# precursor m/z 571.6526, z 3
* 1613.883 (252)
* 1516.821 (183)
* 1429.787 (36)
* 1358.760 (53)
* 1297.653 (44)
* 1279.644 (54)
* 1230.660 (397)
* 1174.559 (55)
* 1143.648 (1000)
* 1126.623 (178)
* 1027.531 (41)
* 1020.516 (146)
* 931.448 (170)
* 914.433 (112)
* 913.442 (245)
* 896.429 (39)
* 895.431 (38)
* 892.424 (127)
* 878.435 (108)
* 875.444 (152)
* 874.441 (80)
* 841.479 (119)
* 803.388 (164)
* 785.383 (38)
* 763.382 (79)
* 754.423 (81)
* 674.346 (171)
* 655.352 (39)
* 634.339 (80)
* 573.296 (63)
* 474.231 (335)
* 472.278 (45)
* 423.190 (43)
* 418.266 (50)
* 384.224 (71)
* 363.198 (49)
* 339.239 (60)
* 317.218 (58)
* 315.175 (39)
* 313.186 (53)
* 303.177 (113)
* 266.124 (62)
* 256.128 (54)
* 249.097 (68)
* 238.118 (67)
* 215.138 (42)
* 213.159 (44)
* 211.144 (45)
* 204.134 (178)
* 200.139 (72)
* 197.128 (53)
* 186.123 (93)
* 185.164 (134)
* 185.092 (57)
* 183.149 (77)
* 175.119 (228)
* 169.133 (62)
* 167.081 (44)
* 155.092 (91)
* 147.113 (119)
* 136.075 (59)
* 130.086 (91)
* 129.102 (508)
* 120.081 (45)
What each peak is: 147.113 y1 +K, 204.134 y2 +G, 317.218 y3 +I, 418.266 y4 +T, 634.339 y6 +SE, 763.382 y7 +E, 892.424 y8 +E, 1020.516 y9 +K, 1230.660 y11 +PI, 1358.760 y12 +K, 1429.787 y13 +A, 1516.821 y14 +S, 1613.883 y15 +P, 197.128 b2 +VP, 129.102 y1-H2O, 130.086 y1-NH3, 186.123 y2-H2O, 169.133 a2, 238.118 internal PSA-H2O, 256.128 internal PSA, 339.239 internal KPI, 384.224 internal PSAK
Putative IDs:
  VPSAKPIKEESETIGK, probability 99%
Modifications: none; Monoisotopic mass: 1711.9356 Da; Precursor mass error: +0.2 ppm; Share of listed intensity explained: 37%; Cleavages seen: 13 of 15; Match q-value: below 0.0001; From protein: Erythrocyte membrane protein, putative (A0A5K4F7L8); Taxon: Schistosoma mansoni; Order not shown by the fragments: P6-I7, S11-E12
Likely also present: LVQETVPSDR, 2+, precursor 572.30. Ions: 175.119 y1, 213.159 b2, 474.231 y4, 573.296 y5, 674.346 y6, 803.388 y7, 931.448 y8

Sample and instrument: Organism: Schistosoma mansoni. Conditions of this sample: material: male head; time: adult, 45 days after mouse infection; sex: male. The digestion used trypsin.